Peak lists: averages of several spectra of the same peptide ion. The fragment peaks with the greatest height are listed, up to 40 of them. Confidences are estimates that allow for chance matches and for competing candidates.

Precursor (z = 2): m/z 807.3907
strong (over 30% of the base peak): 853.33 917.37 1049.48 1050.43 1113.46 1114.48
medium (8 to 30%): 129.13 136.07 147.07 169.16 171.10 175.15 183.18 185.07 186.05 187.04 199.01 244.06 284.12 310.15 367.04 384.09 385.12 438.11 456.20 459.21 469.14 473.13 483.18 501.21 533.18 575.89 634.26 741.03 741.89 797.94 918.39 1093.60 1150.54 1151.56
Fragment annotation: 175.15 = y1; 533.18 = y5; 634.26 = y6; 917.37 = y8; 459.21 = y8^2+; 1113.46 = y10; 187.04 = b2; 244.06 = b3; 501.21 = b6; 384.09 = b5-H2O; 385.12 = b5-NH3; 483.18 = b6-H2O; 473.13 = a6; 1150.54 = a12; 918.39 = y8 isotope; 1114.48 = y10 isotope
Putative IDs: {"GEGSAVPVPWTPGM[+15.9949]GR": "very likely"}
Theoretical neutral mass: 1612.7668 Da
Explained intensity: 46%
Backbone bonds with an ion: 7 of 15
Order taken from the database: G1-E2, S4-V6, P7-V8, P9-W10, P12-G15

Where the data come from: The biological source of the sample is Zea mays. MS2 fragmentation method: HCD. Low-resolution MS/MS; allow 0.5 m/z on fragment masses.